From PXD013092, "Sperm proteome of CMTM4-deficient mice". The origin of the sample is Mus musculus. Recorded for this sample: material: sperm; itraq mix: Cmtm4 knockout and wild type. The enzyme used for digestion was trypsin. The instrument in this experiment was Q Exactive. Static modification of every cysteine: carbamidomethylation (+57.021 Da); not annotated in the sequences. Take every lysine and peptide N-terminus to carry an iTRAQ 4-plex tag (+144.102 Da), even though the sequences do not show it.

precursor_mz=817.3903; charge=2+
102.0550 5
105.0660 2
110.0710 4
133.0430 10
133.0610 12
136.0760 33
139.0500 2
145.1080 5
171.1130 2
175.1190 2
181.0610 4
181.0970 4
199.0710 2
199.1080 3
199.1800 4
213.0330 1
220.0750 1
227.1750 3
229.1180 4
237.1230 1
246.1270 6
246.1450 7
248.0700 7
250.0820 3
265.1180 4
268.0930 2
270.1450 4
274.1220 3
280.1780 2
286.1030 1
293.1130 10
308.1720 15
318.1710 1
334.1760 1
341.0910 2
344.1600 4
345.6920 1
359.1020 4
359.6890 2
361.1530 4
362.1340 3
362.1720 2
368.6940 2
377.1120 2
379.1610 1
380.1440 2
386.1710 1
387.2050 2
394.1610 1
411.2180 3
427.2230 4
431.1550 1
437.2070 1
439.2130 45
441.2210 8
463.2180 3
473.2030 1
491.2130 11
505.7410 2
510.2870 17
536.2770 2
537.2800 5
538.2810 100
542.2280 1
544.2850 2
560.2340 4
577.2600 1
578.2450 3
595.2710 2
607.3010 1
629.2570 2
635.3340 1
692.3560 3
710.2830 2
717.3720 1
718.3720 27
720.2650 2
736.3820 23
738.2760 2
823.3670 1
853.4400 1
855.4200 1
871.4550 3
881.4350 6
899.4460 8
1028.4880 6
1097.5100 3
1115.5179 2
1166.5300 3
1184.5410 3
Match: YMVPTYESCLLN
Posterior probability: 0.99
Also possible: none in contention
PTMs: only the fixed ones | Chemical formula: C70[13C]3H112N15[15N]O22S2 | Cleavages seen: 10 of 11
Peak assignments:
  102.06 imm. E
  133.04 imm. C(cam)
  133.06 y1
  136.08 imm. Y
  145.11 whole tag
  171.11 internal PT-CO
  181.10 internal PT-H2O
  199.11 internal PT
  199.18 internal LL-CO
  220.08 internal SC-CO
  227.18 internal LL
  229.12 y2-NH3
  237.12 internal TY-CO
  246.13 internal CL-CO
  246.15 y2
  248.07 internal SC
  265.12 internal TY
  274.12 internal CL
  280.18 a1
  293.11 internal YE
  308.17 b1
  344.16 internal PTY-H2O
  359.10 internal ESC-H2O
  361.15 internal SCL
  362.13 internal YES-H2O
  362.17 internal PTY
  377.11 internal ESC
  380.14 internal YES
  387.21 internal CLL
  394.16 internal TYE
  411.22 a2
  439.21 b2
  491.21 internal PTYE
  510.29 a3
  538.28 b3
  578.25 internal PTYES
  635.33 b4
  718.37 b5-H2O
  736.38 b5
  738.28 internal PTYESC
  871.46 a6
  881.44 b6-H2O
  899.45 b6
  1028.49 b7
  1097.51 b8-H2O
  1115.52 b8